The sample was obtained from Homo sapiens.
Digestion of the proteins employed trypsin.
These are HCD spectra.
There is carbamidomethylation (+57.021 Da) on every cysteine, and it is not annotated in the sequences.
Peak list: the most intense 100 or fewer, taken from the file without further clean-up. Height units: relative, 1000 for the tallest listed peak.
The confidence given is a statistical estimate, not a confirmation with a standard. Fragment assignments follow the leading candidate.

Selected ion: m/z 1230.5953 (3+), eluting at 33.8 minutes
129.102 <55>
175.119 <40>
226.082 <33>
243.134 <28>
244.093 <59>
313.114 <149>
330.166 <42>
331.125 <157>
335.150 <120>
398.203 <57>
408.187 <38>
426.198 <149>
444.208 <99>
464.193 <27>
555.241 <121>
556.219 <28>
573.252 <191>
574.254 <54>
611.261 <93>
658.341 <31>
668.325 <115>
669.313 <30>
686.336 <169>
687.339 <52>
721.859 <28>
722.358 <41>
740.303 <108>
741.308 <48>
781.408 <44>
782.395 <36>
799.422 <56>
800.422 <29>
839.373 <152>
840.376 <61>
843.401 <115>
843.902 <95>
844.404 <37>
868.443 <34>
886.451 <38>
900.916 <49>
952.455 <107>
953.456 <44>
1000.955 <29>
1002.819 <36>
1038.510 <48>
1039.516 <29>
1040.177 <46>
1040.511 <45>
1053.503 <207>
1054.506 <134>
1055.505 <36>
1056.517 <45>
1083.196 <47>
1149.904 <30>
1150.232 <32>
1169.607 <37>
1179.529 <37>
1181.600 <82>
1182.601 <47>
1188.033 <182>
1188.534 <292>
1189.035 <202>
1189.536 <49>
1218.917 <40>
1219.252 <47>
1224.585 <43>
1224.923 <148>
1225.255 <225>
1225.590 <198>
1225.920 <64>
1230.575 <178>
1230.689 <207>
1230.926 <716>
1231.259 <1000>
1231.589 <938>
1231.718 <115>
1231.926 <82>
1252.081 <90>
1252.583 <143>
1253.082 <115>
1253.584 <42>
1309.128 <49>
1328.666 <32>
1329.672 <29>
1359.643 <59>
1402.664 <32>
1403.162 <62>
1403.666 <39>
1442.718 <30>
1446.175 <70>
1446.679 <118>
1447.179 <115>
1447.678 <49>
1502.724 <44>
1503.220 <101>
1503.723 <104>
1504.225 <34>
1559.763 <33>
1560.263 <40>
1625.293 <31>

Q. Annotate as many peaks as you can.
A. 175.12 is y_1, 335.15 is y_2, 464.19 is y_3, 611.26 is y_4, 740.30 is y_5, 839.37 is y_6, 952.46 is y_7, 1053.50 is y_8, 1181.60 is y_9, 1328.67 is y_10, 1442.72 is y_11, 721.86 is y_11^2+, 843.40 is y_13^2+, 900.92 is y_14^2+, 1000.96 is y_16^2+, 1188.03 is y_19^2+, 1252.08 is y_20^2+, 1402.66 is y_23^2+, 1446.18 is y_24^2+, 1502.72 is y_25^2+, 244.09 is b_2, 331.13 is b_3, 444.21 is b_4, 573.25 is b_5, 686.34 is b_6, 799.42 is b_7, 886.45 is b_8, 1179.53 is y_19-NH3^2+, 226.08 is b_2-H2O, 313.11 is b_3-H2O, 426.20 is b_4-H2O, 555.24 is b_5-H2O, 668.33 is b_6-H2O, 669.31 is b_6-NH3, 781.41 is b_7-H2O, 782.40 is b_7-NH3, 868.44 is b_8-H2O, 1056.52 is b_10-H2O, 1169.61 is b_11-H2O, 658.34 is a_6, 1224.59 is p-H2O^3+, 1224.92 is p-NH3^3+, 243.13 is internal-IE, 330.17 is internal-SIE, 574.25 is b_5 iso1, 687.34 is b_6 iso1, 722.36 is y_11^2+ iso1, 741.31 is y_5 iso1, 800.42 is b_7 iso1, 840.38 is y_6 iso1, 843.90 is y_13^2+ iso1, 844.40 is y_13^2+ iso2, 953.46 is y_7 iso1, 1054.51 is y_8 iso1, 1055.51 is y_8 iso2, 1182.60 is y_9 iso1, 1188.53 is y_19^2+ iso1, 1189.04 is y_19^2+ iso2, 1189.54 is y_19^2+ iso3, 1225.26 is p-NH3^3+ iso1, 1225.59 is p-NH3^3+ iso2, 1225.92 is p-NH3^3+ iso3, 1252.58 is y_20^2+ iso1, 1253.08 is y_20^2+ iso2, 1253.58 is y_20^2+ iso3, 1329.67 is y_10 iso1, 1403.16 is y_23^2+ iso1, 1403.67 is y_23^2+ iso2, 1446.68 is y_24^2+ iso1, 1447.18 is y_24^2+ iso2, 1447.68 is y_24^2+ iso3, 1503.22 is y_25^2+ iso1, 1503.72 is y_25^2+ iso2, 1504.23 is y_25^2+ iso3

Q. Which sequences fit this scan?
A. ENSIEILSSTIKPYNAEDNENFKTIVEFECR
ID confidence: 99%

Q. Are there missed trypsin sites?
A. The count is 1, after K23.

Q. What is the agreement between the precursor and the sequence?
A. Calculated m/z 1230.5928 implies an error of +2.0 ppm.